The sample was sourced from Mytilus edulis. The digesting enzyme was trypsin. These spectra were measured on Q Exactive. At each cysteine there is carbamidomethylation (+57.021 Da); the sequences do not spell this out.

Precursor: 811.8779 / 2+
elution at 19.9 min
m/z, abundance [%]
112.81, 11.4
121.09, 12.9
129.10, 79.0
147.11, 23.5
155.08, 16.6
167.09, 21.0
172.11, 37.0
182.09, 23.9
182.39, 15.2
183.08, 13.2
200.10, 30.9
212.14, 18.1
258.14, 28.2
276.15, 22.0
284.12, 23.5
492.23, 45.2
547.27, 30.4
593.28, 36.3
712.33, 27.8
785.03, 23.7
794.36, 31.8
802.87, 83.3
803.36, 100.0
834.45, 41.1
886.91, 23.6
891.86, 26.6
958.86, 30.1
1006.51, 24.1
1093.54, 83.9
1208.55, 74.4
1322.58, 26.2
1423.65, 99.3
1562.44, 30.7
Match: QATNDSGDKLTSEEK
Posterior probability: 99%
Molecular formula: C64H107N19O30
Monoisotopic mass: 1621.7431 Da
Backbone bonds with an ion: 10 of 14
Peak identities: 147.11 [y1], 276.15 [y2], 492.23 [y4], 593.28 [y5], 834.45 [y7], 1006.51 [y9], 1093.54 [y10], 547.27 [y10²⁺], 1208.55 [y11], 1322.58 [y12], 1423.65 [y13], 712.33 [y13²⁺], 200.10 [b2], 129.10 [y1-H2O], 258.14 [y2-H2O], 182.09 [b2-H2O], 183.08 [b2-NH3], 284.12 [b3-NH3], 172.11 [a2], 802.87 [precursor-H2O²⁺], 803.36 [precursor-NH3²⁺]